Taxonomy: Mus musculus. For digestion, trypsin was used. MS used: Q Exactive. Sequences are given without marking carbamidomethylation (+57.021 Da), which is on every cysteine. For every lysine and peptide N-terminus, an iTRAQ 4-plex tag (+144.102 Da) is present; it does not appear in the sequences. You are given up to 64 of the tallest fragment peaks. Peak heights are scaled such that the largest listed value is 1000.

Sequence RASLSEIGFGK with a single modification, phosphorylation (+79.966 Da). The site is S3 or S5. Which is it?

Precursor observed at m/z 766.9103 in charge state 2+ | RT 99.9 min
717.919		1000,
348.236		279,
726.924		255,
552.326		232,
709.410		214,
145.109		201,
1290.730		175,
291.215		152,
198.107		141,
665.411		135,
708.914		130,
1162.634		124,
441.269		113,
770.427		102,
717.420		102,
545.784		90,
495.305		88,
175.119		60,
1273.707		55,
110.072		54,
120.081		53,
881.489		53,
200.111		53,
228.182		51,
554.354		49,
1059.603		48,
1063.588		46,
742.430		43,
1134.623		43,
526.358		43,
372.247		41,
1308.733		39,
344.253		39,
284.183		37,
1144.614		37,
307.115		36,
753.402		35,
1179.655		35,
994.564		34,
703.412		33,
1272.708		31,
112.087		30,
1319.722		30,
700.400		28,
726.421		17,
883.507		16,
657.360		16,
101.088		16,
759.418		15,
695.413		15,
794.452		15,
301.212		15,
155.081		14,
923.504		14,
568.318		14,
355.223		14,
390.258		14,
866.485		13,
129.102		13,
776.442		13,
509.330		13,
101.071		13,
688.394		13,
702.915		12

Site assignment: S3 (RAS(ph)LSEIGFGK). When tested against y7 at 881.489 and y8 at 994.564, the placement at S3 holds and the placement at S5 does not.

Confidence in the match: high
Interpreted peaks: {"p-H3PO4++": 717.919, "y2": 348.236, "y4": 552.326, "tag ion": 145.109, "y1": 291.215, "y5": 665.411, "b3-H3PO4": 441.269, "b6-H3PO4": 770.427, "y3": 495.305, "imm. F": 120.081, "y7": 881.489, "b4-H3PO4": 554.354, "y9-H3PO4": 1063.588, "y10-H3PO4": 1134.623, "b2": 372.247, "a2": 344.253, "b10-H3PO4": 1144.614, "y8": 994.564, "imm. R-NH3": 112.087, "b7-H3PO4": 883.507, "y6": 794.452, "b1": 301.212, "b2-NH3": 355.223, "y6-H2O": 776.442}